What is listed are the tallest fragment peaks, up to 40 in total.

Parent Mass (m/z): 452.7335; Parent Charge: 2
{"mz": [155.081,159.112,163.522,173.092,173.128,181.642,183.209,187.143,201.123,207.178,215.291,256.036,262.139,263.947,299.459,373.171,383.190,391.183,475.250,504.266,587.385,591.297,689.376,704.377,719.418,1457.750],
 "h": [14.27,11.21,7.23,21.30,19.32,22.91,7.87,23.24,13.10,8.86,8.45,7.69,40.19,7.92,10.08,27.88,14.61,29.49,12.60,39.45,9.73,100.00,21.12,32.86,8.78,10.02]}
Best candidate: EALSIEDK [almost certain, 99%]
Chemical formula: C38H65N9O16
Error: -2.7 ppm
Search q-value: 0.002
Source protein: V-type proton ATPase subunit B (VMA2, P16140)
Protein positions: 423-430
Taxon: Saccharomyces cerevisiae
Specificity: one end was not made by the enzyme
Identified fragments: a2 (173.092) | LS-CO internal (173.128) | LS internal (201.123) | y2 (262.139) | y3-H2O (373.171) | b4-H2O (383.190) | y3 (391.183) | y4 (504.266) | y5 (591.297) | y6 (704.377)

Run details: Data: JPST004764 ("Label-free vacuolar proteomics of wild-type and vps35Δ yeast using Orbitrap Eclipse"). organism=Saccharomyces cerevisiae. Experimental condition: strain: BY4741; material: isolated vacuoles; genotype: wild type; time: stationary phase. The proteins were cleaved with trypsin. Fragmentation was carried out by HCD, with Orbitrap Eclipse as the instrument.